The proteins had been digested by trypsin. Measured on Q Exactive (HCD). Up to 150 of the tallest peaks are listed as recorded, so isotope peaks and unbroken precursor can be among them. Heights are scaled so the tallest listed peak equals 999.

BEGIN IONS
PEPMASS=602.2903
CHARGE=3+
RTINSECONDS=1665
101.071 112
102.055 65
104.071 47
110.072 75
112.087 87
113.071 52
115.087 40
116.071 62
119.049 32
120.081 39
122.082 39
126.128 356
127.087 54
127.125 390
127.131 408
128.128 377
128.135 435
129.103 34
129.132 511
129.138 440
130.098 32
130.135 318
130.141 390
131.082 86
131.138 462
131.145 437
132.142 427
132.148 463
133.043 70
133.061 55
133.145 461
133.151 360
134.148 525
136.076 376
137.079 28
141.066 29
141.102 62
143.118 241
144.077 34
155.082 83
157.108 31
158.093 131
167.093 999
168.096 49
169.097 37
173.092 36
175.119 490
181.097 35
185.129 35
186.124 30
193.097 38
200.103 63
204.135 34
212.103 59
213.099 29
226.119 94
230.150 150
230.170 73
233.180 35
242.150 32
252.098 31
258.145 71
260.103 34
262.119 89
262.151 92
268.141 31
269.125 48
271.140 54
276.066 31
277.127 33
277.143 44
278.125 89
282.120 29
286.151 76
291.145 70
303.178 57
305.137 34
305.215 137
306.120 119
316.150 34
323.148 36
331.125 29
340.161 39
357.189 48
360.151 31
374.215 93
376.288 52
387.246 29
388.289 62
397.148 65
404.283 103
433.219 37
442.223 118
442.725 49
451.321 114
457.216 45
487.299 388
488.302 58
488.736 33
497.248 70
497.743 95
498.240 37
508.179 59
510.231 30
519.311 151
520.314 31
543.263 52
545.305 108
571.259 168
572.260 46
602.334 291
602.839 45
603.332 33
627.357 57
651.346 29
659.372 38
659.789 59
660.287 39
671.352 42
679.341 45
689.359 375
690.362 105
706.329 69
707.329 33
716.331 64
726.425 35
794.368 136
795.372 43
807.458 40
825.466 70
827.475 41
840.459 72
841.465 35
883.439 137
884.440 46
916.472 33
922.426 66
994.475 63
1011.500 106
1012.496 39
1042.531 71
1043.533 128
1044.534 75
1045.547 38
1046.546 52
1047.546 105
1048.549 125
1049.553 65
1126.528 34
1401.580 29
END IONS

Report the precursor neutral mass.
It comes to 1803.849 Da, via (m/z − 1.00728) × 3.

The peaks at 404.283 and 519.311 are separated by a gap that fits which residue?
Measured gap 115.028 versus residue mass 115.027: a match to aspartate (D).

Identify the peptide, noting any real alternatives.
(+304.21)-VDC(+57.02)DQH(+57.02)SDIAQR
Est. probability: 0.90

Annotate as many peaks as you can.
134.148: reporter ion; 129.132: reporter ion; 175.119: y1; 132.148: reporter ion; 131.138: reporter ion; 133.145: reporter ion; 129.138: reporter ion; 131.145: reporter ion; 128.135: reporter ion; 132.142: reporter ion; 127.131: reporter ion; 127.125: reporter ion; 130.141: reporter ion; 487.299: y4; 128.128: reporter ion; 689.359: y6; 133.151: reporter ion; 126.128: reporter ion; 130.135: reporter ion; 519.311: b2; 883.439: y7; 305.215: whole tag; 794.368: b4; 158.093: y1-NH3; 442.223: y7++; 101.071: imm. Q; 1011.500: y8; 690.362: y6 isotope; 404.283: b1; 497.743: y8-NH3++; 374.215: y3; 112.087: imm. R-NH3; 286.151: y2-NH3; 110.072: imm. H; 133.043: imm. C(cam); 497.248: y8-H2O++; 922.426: b5; 397.148: H(+57.02)SD internal; 716.331: b9++; 994.475: y8-NH3; 659.789: b8++; 488.302: y4 isotope; 303.178: y2; 376.288: a1; 442.725: y7++ isotope; 357.189: y3-NH3; 884.440: y7 isotope; 679.341: b3; 795.372: b4 isotope; 671.352: y6-H2O; 660.287: b8++ isotope; 1012.496: y8 isotope; 498.240: y8-NH3++ isotope; 433.219: y7-H2O++; 1126.528: y9; 316.150: SDI internal; 520.314: b2 isotope; 157.108: y1-H2O; 510.231: H(+57.02)SDI internal; 651.346: a3; 1401.580: y11

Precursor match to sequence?
m/z (calc) = 602.2904; error = -0.2 ppm.

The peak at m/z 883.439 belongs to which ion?
The ion observed at m/z 883.439 is y7. It represents the last 7 residues (HSDIAQR), charge 1+.

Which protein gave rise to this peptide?
Endoplasmic reticulum resident protein 44 (ERP44, Q9BS26), residues 90 to 101.